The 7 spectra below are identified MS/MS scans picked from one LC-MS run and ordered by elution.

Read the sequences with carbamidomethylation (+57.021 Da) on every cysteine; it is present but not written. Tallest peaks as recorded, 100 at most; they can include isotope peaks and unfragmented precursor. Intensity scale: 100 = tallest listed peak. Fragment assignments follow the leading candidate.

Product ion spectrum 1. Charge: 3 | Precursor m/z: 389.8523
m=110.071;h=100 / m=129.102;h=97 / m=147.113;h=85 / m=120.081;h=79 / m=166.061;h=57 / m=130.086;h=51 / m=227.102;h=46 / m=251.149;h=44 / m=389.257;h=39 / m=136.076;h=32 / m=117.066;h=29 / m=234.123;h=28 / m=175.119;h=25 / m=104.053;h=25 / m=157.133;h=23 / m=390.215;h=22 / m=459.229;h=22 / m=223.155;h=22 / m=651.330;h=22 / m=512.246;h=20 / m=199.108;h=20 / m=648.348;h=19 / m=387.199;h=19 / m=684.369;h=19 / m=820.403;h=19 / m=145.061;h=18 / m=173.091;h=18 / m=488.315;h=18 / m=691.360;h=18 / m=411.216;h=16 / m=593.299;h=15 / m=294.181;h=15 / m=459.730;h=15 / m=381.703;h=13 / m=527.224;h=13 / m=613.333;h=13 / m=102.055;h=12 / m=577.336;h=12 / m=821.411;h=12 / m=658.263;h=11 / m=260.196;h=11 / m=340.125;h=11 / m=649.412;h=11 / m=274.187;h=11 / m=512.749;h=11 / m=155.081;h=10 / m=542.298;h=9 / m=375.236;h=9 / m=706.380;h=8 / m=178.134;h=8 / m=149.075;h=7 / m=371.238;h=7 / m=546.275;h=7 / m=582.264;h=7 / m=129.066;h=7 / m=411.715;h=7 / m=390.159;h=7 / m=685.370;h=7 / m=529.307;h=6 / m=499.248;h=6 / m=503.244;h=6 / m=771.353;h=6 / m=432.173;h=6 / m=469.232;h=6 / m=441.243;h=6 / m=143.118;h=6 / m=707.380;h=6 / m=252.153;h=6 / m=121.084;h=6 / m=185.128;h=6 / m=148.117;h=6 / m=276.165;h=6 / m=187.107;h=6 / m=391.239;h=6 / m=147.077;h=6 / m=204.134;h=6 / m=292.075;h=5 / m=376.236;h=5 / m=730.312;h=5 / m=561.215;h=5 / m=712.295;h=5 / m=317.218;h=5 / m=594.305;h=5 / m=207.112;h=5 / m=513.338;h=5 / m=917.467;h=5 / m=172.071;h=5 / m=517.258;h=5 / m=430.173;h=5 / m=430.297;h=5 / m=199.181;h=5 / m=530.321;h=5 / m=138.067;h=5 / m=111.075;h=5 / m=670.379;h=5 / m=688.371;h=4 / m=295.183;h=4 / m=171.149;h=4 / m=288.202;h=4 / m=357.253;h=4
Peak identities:
- 110.071: immonium H
- 129.102: y1-H2O+
- 147.113: y1+
- 120.081: immonium F
- 130.086: y1-NH3+
- 117.066: a2+
- 512.246: y9++
- 684.369: y6+
- 145.061: b2+
- 411.216: y7++
- 294.181: y2+
- 613.333: y5+
- 340.125: internal SDH
- 512.749: y9++ isotope
- 542.298: y4+
- 411.715: y7++ isotope
- 685.370: y6+ isotope
- 503.244: y9-H2O++
- 441.243: y3+
- 121.084: immonium F isotope
- 148.117: y1+ isotope
- 111.075: immonium H isotope
- 295.183: y2+ isotope
Putative IDs:
- GSSDHAATFFK (99%)
Explained intensity: 40% | Cleavages seen: 8 of 10 | Observed mass: 1166.535 Da

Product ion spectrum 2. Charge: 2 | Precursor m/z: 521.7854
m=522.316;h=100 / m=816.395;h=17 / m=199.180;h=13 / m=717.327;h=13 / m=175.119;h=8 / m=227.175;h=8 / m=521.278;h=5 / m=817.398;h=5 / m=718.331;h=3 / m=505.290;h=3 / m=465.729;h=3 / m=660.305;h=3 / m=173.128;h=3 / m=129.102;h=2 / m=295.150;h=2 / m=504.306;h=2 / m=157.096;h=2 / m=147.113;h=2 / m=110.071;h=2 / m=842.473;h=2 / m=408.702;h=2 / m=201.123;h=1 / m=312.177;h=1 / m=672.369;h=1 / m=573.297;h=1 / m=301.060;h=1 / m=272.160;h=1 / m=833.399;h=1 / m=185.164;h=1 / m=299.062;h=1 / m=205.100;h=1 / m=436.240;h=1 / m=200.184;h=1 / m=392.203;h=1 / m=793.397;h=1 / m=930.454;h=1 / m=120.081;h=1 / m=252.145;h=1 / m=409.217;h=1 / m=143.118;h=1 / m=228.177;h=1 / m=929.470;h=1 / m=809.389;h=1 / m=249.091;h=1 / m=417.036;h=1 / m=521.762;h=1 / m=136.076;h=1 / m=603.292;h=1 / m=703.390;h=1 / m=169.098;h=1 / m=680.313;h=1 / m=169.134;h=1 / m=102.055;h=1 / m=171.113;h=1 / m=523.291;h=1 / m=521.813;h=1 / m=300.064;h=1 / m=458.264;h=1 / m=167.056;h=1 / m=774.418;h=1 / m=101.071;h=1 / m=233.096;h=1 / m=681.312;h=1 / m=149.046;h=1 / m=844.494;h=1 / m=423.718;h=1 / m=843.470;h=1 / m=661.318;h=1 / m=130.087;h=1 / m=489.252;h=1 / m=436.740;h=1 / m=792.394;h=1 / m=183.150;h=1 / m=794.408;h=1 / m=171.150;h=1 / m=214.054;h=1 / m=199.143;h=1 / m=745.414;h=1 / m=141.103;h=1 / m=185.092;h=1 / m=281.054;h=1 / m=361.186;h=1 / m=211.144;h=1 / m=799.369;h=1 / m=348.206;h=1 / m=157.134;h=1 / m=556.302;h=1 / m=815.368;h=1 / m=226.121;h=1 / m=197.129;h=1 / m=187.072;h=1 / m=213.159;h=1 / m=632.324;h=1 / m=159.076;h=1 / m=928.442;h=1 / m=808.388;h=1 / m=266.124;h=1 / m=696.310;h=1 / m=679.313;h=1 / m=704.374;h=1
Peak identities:
- 816.395: y9+
- 199.180: a2+
- 717.327: y8+
- 175.119: y1+
- 227.175: b2+
- 817.398: y9+ isotope
- 718.331: y8+ isotope
- 660.305: y7+
- 129.102: internal VG-CO
- 157.096: internal VG
- 408.702: y9++
- 185.164: internal IV-CO
- 200.184: a2+ isotope
- 228.177: b2+ isotope
- 929.470: y10+
- 603.292: y6+
- 361.186: y3+
- 799.369: y9-NH3+
- 187.072: internal AD
- 213.159: internal IV
- 159.076: internal AD-CO
Putative IDs:
- LIVGGGNAADR (99%)
Explained intensity: 33% | Cleavages seen: 7 of 10 | Observed mass: 1041.556 Da

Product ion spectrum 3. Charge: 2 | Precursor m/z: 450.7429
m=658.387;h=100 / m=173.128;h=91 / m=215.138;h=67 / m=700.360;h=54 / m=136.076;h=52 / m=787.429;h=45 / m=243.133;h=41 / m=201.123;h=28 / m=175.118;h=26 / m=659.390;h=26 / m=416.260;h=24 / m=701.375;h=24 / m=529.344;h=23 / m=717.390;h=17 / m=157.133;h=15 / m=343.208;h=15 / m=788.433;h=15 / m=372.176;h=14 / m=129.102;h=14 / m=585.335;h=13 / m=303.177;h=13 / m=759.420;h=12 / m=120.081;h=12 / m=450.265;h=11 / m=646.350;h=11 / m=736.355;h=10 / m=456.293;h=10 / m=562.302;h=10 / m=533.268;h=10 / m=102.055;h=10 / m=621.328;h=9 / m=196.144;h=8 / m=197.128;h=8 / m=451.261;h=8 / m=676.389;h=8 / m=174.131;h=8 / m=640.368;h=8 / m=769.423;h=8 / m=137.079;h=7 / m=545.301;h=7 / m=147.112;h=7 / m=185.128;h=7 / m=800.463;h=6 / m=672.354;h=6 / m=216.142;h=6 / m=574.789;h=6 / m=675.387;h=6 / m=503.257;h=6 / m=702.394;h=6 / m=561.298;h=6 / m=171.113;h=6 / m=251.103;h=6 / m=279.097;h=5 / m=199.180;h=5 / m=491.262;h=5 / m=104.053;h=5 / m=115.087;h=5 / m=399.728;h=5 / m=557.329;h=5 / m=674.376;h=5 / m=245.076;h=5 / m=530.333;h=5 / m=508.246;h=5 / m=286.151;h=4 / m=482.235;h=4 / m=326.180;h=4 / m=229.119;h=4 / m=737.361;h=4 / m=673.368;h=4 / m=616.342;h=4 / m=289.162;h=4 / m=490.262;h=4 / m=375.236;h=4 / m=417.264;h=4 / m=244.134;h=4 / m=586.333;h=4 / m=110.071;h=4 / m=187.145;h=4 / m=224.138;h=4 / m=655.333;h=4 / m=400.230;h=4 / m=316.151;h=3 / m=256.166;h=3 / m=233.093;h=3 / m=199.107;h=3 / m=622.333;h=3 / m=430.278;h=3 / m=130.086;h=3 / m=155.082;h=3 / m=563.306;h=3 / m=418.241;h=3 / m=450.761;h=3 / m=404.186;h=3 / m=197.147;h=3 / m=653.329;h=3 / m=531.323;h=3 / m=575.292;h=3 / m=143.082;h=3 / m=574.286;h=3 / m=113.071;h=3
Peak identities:
- 173.128: a2+
- 700.360: y6+
- 201.123: b2+
- 175.118: y1+
- 343.208: y3+
- 585.335: y5+
- 456.293: y4+
- 102.055: immonium E
- 174.131: a2+ isotope
- 326.180: y3-NH3+
- 586.333: y5+ isotope
- 655.333: b6+
- 316.151: b3+
Putative IDs:
- SLDELPAR (99%)
Explained intensity: 23% | Cleavages seen: 6 of 7 | Observed mass: 899.471 Da
Probable co-eluting peptide: LEEIIQR, charge 2, m/z 450.76; its peaks: b2+ 243.133, y2+ 303.177, b3+ 372.176, y3+ 416.260, y4+ 529.344, y5+ 658.387, y6+ 787.429

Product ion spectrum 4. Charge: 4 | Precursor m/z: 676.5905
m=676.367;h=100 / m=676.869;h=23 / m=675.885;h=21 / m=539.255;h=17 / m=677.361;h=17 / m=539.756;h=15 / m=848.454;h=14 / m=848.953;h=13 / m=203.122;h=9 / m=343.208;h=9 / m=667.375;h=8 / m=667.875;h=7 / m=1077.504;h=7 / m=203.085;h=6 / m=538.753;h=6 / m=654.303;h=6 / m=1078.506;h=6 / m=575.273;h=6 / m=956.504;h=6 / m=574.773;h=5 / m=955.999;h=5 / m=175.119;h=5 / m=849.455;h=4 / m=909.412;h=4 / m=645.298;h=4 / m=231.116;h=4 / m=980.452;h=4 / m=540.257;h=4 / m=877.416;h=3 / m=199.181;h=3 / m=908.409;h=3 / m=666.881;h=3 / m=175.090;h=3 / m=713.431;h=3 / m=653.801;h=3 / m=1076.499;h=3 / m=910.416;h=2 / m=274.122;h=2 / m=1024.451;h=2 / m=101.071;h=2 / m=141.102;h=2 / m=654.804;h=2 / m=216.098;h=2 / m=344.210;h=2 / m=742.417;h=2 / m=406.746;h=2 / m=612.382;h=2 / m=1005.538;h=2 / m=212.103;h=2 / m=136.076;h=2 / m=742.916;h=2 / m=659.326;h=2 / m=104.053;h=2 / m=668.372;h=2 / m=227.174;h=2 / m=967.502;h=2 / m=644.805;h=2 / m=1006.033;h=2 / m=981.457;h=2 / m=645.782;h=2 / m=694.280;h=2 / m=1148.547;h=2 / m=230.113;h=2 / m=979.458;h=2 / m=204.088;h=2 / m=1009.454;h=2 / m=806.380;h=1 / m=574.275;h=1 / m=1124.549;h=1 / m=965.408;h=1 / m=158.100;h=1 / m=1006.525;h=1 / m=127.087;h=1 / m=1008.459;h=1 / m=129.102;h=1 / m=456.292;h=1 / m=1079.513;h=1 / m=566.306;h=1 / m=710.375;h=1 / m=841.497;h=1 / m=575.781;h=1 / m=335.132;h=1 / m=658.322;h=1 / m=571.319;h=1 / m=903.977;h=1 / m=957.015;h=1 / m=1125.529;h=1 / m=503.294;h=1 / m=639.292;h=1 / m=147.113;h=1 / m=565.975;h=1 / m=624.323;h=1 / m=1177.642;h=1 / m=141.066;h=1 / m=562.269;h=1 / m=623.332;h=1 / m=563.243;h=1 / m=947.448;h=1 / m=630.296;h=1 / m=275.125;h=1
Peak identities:
- 848.454: y16++
- 848.953: y16++ isotope
- 203.122: a2+
- 956.504: y18++ isotope
- 955.999: y18++
- 175.119: y1+
- 849.455: y16++ 2nd isotope
- 231.116: b2+
- 980.452: a9+
- 713.431: y7+
- 101.071: immonium Q
- 742.417: y14++
- 1005.538: y19++
- 136.076: immonium Y
- 742.916: y14++ isotope
- 104.053: immonium M
- 1006.033: y19++ isotope
- 981.457: a9+ isotope
- 694.280: b6+
- 1009.454: b9+ isotope
- 1008.459: b9+
- 456.292: internal AKKQ
- 566.306: y16+++ isotope
- 841.497: y8+
- 903.977: y17-NH3++
- 503.294: y5+
- 565.975: y16+++
Putative IDs:
- MVENGYVSQPDGEEAKKQPLGVTAR (90%)
Explained intensity: 20% | Cleavages seen: 9 of 24 | Observed mass: 2702.333 Da

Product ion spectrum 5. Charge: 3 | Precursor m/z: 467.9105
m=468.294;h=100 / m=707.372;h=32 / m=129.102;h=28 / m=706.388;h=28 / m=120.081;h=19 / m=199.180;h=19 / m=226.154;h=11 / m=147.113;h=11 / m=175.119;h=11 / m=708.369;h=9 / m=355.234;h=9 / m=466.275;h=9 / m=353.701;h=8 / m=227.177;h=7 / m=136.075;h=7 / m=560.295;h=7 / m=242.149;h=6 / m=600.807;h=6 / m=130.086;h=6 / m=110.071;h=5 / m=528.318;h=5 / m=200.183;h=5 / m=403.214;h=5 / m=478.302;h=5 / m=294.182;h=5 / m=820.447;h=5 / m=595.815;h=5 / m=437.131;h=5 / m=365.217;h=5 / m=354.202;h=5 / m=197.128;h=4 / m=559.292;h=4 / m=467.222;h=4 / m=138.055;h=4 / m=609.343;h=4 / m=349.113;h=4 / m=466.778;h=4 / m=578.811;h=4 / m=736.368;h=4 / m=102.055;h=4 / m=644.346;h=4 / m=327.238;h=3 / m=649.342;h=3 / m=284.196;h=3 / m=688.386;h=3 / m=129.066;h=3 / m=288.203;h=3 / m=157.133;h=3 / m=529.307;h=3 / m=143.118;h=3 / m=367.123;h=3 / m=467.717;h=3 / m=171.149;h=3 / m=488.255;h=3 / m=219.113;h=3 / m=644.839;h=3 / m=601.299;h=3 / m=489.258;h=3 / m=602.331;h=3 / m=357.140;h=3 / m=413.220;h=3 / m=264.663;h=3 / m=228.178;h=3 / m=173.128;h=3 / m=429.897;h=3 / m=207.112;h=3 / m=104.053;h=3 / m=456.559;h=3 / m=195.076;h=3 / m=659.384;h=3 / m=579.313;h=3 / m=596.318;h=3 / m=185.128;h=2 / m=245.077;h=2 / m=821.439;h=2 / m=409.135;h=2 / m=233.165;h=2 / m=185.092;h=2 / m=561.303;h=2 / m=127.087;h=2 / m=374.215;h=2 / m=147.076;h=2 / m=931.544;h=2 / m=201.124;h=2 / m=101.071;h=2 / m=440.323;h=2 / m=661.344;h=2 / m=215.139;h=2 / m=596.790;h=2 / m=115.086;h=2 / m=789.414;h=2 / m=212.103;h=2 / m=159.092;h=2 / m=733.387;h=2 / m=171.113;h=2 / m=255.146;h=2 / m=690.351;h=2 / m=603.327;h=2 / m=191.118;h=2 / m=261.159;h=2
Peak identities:
- 129.102: y1-H2O+
- 706.388: y6+
- 120.081: immonium F
- 147.113: y1+
- 466.275: y8++
- 353.701: y6++
- 130.086: y1-NH3+
- 478.302: y4+
- 294.182: y2+
- 595.815: y11++
- 365.217: y3+
- 354.202: y6++ isotope
- 609.343: y5+
- 466.778: y8++ isotope
- 644.346: y12++
- 367.123: b4-NH3+
- 357.140: internal PDGS
- 413.220: internal PMLA
- 429.897: y12+++
- 104.053: immonium M
- 195.076: b2-NH3+
- 596.318: y11++ isotope
- 931.544: y8+
- 212.103: b2+
Putative IDs:
- NPDGSPKPMLAFK (99%)
Explained intensity: 29% | Cleavages seen: 9 of 12 | Observed mass: 1400.710 Da

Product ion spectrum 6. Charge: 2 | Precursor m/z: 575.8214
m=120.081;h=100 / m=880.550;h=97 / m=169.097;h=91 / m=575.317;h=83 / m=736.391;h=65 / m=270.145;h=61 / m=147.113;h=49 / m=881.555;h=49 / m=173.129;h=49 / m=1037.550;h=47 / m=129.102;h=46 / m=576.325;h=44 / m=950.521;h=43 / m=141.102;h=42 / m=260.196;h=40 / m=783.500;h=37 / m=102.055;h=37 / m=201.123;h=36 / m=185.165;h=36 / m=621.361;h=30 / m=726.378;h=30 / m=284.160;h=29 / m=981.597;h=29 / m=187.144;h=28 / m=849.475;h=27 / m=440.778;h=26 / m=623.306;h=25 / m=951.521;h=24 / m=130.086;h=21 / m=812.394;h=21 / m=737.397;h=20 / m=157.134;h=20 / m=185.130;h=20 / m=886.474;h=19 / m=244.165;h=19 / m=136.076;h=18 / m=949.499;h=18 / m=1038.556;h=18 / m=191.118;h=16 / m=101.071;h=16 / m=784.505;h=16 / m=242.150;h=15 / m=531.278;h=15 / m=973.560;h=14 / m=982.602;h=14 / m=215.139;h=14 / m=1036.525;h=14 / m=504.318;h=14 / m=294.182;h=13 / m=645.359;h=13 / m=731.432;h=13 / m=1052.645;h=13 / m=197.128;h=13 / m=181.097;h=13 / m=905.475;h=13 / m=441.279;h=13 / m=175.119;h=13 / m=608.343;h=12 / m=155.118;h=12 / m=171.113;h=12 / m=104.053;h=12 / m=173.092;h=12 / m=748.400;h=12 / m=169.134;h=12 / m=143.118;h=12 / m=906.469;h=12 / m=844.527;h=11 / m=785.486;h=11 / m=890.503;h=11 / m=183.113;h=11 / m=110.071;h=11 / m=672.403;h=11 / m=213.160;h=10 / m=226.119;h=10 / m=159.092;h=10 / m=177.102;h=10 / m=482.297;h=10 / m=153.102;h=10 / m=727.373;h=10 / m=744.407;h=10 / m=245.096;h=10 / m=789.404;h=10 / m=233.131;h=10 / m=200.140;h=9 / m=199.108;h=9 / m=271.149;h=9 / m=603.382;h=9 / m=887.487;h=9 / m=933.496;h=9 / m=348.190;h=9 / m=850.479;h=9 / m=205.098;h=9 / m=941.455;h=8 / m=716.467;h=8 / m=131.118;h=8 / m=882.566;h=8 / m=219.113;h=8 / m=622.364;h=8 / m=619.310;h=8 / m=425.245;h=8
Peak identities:
- 736.391: y6+
- 147.113: y1+
- 173.129: a2+
- 1037.550: y9+
- 129.102: y1-H2O+
- 950.521: y8+
- 260.196: y2+
- 201.123: b2+
- 284.160: b3-H2O+
- 849.475: y7+
- 623.306: y5+
- 951.521: y8+ isotope
- 130.086: y1-NH3+
- 737.397: y6+ isotope
- 1038.556: y9+ isotope
- 973.560: y9-CH4SO+
- 104.053: immonium M
- 183.113: b2-H2O+
- 933.496: y8-NH3+
- 850.479: y7+ isotope
- 425.245: y7++
Putative IDs:
- ISTLLDM(+15.99)TLK (99%)
Explained intensity: 28% | Cleavages seen: 7 of 9 | Observed mass: 1149.628 Da
Probable co-eluting peptide: PATPPVLVDIK, charge 2, m/z 575.35; its peaks: b2+ 169.097, b3+ 270.145, y7+ 783.500, y8+ 880.550, b9+ 890.503, y9+ 981.597

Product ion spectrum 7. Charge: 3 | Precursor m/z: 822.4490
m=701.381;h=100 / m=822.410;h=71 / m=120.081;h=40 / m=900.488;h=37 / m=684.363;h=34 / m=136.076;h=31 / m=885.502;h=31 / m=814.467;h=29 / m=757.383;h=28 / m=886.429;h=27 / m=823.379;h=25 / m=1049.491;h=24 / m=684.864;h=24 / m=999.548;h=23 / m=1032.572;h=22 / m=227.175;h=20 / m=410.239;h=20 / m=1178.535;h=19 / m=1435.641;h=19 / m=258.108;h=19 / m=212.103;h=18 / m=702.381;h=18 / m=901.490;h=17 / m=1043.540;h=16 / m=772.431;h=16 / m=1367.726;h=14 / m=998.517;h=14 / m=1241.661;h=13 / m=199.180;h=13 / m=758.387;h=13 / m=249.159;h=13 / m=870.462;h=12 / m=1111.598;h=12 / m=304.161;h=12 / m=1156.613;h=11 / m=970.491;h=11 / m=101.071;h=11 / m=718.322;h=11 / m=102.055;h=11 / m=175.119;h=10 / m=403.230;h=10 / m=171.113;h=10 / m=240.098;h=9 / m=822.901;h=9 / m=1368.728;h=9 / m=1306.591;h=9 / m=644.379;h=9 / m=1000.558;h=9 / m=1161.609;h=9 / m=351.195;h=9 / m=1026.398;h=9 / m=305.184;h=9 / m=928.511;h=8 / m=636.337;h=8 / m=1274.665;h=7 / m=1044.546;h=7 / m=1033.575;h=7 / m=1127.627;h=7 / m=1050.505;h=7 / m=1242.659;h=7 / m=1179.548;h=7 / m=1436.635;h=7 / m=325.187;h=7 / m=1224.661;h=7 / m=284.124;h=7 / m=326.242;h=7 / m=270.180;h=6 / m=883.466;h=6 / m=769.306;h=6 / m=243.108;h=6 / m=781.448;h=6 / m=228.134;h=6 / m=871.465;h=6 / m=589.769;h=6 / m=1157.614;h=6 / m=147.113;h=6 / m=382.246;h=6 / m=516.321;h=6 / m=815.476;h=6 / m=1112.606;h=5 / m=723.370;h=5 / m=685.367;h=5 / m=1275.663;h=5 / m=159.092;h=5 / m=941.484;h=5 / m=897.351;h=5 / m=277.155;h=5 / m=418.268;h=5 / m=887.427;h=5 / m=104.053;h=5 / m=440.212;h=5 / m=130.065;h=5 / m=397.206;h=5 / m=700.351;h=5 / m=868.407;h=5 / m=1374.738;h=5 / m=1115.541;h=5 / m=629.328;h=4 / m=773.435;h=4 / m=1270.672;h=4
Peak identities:
- 900.488: y7+
- 999.548: y8+
- 227.175: b2+
- 258.108: internal EAG
- 901.490: y7+ isotope
- 772.431: y6+
- 998.517: b10+
- 1241.661: y10+
- 199.180: a2+
- 870.462: b8+
- 1111.598: b11+
- 304.161: y2+
- 101.071: immonium Q
- 102.055: immonium E
- 175.119: y1+
- 403.230: y3+
- 240.098: internal EAG-H2O
- 644.379: y5+
- 1000.558: y8+ isotope
- 1127.627: y9+
- 1242.659: y10+ isotope
- 326.242: b3+
- 883.466: y7-NH3+
- 871.465: b8+ isotope
- 516.321: y4+
- 1112.606: b11+ isotope
- 941.484: b9+
- 773.435: y6+ isotope
Putative IDs:
- LLVAESQEAGLLNQVQQQLVER (99%)
Explained intensity: 26% | Cleavages seen: 16 of 21 | Observed mass: 2464.325 Da
Probable co-eluting peptide: APAGLPESYYEQEFALPADITGK, charge 3, m/z 823.07; its peaks: y1+ 147.113, y3+ 305.184, b5+ 410.239, y4+ 418.268, b7+ 636.337, y7+ 701.381, b8+ 723.370, y8+ 814.467, y9+ 885.502, b9+ 886.429, y10+ 1032.572, b10+ 1049.491, y11+ 1161.609, b11+ 1178.535, b12+ 1306.591, b13+ 1435.641

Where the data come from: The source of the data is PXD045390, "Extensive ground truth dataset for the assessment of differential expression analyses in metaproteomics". Peptides were produced with trypsin as the protease. Peptides were fragmented with HCD and the spectra were recorded on Orbitrap Exploris 480.